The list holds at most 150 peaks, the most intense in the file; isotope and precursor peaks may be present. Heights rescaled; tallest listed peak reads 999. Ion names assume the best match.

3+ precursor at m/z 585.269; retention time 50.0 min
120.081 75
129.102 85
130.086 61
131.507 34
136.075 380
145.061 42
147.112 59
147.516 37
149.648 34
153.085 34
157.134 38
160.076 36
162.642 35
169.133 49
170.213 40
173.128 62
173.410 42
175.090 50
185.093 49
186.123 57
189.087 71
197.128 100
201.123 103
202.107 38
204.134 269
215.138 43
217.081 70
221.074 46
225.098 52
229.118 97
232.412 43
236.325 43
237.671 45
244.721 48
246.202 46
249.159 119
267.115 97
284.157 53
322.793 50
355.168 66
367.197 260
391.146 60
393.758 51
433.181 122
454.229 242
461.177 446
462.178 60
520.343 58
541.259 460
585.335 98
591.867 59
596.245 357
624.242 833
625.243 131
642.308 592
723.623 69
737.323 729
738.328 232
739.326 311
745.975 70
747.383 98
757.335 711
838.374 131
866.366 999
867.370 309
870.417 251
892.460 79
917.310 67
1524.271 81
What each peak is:
129.102 → y1-H2O
130.086 → y1-NH3
136.075 → imm(Y)
147.112 → y1
186.123 → y2-H2O
189.087 → int TS
201.123 → int ID-CO
204.134 → y2
217.081 → int DT
229.118 → int ID
367.197 → y3
391.146 → int DTSS
454.229 → y4
461.177 → b4-H2O
462.178 → b4-H2O isotope
541.259 → y5
624.242 → b5-H2O
625.243 → b5-H2O isotope
642.308 → y6
737.323 → b6-H2O
738.328 → b6-H2O isotope
739.326 → y7-H2O
757.335 → y7
866.366 → b7-H2O
867.370 → b7-H2O isotope
870.417 → y8
Top candidate: EPDHYLEIDTSSYGK, probability 99%
Calculated mass: 1752.7843 Da
Bonds covered: 8 of 14
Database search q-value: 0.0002
Organism: Candidatus Thiodictyon
Neutral mass: 1752.785 Da
Stretches of unproven order: E1-E7

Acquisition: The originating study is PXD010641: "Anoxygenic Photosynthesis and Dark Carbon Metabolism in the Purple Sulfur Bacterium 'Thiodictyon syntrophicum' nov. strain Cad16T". The analysed material came from Candidatus Thiodictyon syntrophicum str. Cad16. Sample conditions: strain: Cad16T; genome: GCA_002813775.1; material: cells from in situ dialysis bag culture; medium: autotrophic Pfennig's medium II; setting: Lake Cadagno chemocline, in situ. Protein digestion was performed with trypsin. These are HCD spectra acquired on Q Exactive.